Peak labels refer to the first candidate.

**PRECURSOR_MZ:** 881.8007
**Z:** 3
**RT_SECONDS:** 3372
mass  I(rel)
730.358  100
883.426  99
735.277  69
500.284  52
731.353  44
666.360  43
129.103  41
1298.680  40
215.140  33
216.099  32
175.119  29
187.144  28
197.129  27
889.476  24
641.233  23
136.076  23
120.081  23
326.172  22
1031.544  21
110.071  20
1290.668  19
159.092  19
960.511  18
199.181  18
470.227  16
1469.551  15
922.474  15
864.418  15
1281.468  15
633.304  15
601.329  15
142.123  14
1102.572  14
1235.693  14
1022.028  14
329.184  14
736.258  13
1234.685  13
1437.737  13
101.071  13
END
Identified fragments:
633.304  y5
730.358  y6 +P
1102.572  y10
1298.680  y12 +PV
1022.028  y18 2+
215.140  b2 +LT
601.329  b6
1031.544  b10
129.103  y1-H2O
666.360  y6-CH4SO
1234.685  y12-CH4SO
197.129  b2-H2O
326.172  b3-H2O
470.227  b5-H2O
187.144  a2
101.071  Q immonium
159.092  W immonium
1235.693  y12-CH4SO M+1
Suggested sequence: LTESGLSITEWKPVTGTLPPM(+15.99)NQK 0.90
Calculated monoisotopic mass: 2642.3626 Da | Precursor error: +6.7 ppm | Explained intensity: 45% | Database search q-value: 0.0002 | Protein: Heme A synthase COX15 (COX15, P40086) | Location: 109-132 | Species: Saccharomyces cerevisiae | Measured neutral mass: 2642.380 Da

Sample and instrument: The biological material was derived from Saccharomyces cerevisiae. Percoll-gradient purified mitochondria from YPGlyA-grown cells, guanidine lysis, acetone precipitation, tryptic digestion; Evosep One with Orbitrap Exploris 480, DDA positive mode; searches include phosphoadenosine (HKSTY) and phosphorylation variable modifications. Conditions of this sample: material: mitochondria; genotype: fmp40 deletion; method: Orbitrap Exploris 480, DDA positive mode. The peptides result from digestion with trypsin. Peptides were fragmented with HCD.